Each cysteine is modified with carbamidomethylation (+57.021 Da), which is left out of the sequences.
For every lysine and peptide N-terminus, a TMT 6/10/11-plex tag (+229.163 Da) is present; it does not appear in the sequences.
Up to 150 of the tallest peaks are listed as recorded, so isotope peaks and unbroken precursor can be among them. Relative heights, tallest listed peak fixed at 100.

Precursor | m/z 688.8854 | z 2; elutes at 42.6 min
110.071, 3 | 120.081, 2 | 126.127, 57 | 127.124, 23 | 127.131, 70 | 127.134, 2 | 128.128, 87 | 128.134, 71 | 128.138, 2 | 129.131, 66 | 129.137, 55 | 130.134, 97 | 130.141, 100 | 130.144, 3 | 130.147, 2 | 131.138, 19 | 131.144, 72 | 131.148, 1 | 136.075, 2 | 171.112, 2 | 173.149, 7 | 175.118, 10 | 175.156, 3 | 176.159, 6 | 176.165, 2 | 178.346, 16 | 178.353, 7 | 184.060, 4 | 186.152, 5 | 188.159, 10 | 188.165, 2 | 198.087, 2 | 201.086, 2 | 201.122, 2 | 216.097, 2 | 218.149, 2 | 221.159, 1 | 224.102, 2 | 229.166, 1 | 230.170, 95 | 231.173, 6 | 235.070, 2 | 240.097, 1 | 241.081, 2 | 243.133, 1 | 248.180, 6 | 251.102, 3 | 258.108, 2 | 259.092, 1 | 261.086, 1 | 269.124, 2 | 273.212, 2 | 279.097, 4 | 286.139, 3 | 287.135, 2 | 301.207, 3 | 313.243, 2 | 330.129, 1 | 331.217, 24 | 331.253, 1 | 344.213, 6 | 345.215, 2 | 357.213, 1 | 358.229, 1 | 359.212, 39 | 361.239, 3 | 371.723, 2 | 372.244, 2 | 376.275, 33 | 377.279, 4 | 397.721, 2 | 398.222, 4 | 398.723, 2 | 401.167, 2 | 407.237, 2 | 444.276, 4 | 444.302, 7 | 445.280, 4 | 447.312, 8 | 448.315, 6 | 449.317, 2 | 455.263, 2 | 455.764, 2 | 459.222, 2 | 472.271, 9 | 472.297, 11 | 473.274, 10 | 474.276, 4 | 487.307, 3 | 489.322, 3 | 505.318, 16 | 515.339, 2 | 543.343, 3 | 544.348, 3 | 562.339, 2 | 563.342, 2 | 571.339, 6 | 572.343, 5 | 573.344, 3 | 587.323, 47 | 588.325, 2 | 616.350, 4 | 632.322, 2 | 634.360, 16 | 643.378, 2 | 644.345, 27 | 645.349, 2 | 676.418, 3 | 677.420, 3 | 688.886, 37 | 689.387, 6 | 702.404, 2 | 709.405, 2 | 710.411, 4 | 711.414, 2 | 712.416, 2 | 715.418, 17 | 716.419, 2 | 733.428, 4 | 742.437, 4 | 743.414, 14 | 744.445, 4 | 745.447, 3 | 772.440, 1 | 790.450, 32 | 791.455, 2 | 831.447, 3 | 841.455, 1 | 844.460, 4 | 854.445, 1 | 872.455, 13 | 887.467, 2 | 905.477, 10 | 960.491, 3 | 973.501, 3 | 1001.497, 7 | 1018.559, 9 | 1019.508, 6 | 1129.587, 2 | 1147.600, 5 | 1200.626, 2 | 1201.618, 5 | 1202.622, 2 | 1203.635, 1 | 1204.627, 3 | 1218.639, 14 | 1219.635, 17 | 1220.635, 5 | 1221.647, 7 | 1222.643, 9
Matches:
  ELDGVEEK (confidence 0.99)
PTMs: only the fixed ones
Calculated mass: 1375.7601 Da
Precursor mass error: -2.8 ppm
Bond coverage: 7 of 7
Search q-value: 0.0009
Source protein: Unconventional myosin-XIX (MYO19, Q96H55)
Observed mass: 1375.756 Da
Order not fixed by the main ion series: none
Peak assignments:
130.14,reporter
130.13,reporter
230.17,tag ion
128.13,reporter
131.14,reporter
128.13,reporter
127.13,reporter
129.13,reporter
126.13,reporter
129.14,reporter
587.32,b3
359.21,b1
688.89,precursor^2
376.28,y1
790.45,y5
644.35,b4
331.22,a1
127.12,reporter
131.14,reporter
715.42,y4-H2O
505.32,y2
634.36,y3
743.41,b5
872.46,b6
472.30,b2
905.48,y6
1018.56,y7
1001.50,b7
444.30,a2
689.39,precursor^2 13C
231.17,tag ion 13C
377.28,y1 13C
733.43,y4
616.35,y3-H2O
844.46,a6
973.50,a7
487.31,y2-H2O
286.14,internal LDG
130.14,reporter
130.15,reporter
716.42,y4-H2O 13C
241.08,internal EE-H2O
128.14,reporter
588.33,b3 13C
887.47,y6-H2O
127.13,reporter
791.46,y5 13C
401.17,internal DGVE
645.35,b4 13C
259.09,internal EE
854.45,b6-H2O
772.44,y5-H2O
131.15,reporter

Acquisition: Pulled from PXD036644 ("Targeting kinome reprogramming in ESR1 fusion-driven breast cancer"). Species in the dataset: Homo sapiens and Mus musculus. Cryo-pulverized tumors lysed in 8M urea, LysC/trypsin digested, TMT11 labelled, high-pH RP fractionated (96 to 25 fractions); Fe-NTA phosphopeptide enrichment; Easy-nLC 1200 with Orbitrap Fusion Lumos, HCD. The sample: material: patient-derived xenograft tumor; clinical group: ER-positive breast cancer; fraction: 05. Digestion: trypsin. Method used for fragmentation: HCD.